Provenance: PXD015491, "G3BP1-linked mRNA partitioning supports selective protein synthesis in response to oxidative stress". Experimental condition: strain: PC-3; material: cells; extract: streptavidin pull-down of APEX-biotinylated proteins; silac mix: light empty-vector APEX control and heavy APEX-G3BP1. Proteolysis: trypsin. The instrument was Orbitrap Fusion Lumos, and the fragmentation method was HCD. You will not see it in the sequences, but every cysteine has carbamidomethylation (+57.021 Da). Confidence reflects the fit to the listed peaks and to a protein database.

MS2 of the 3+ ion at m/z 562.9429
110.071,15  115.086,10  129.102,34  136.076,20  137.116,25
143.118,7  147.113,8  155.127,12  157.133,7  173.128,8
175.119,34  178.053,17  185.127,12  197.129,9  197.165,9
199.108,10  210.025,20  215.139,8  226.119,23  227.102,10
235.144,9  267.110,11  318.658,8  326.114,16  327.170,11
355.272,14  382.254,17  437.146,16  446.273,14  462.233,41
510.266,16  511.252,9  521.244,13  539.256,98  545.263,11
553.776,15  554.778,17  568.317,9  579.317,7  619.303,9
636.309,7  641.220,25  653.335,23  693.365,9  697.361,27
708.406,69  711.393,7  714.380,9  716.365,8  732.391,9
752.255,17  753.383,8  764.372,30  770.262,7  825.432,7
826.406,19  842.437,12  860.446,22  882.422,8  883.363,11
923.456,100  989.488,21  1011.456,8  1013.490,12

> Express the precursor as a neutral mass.
1685.807 Da, where the mass equals 3 times (m/z − 1.00728).

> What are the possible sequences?
K[Label:13C(6)15N(2)]EASDPQPEEADGGLK[Label:13C(6)15N(2)]
Posterior probability: 99%
Other contenders: none close

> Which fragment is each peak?
137.116 y1-H2O; 155.127 y1; 318.658 b6++; 382.254 y4; 462.233 y9++; 521.244 b5-H2O; 539.256 b5; 568.317 y6; 636.309 b6; 697.361 y7; 764.372 b7; 826.406 y8; 923.456 y9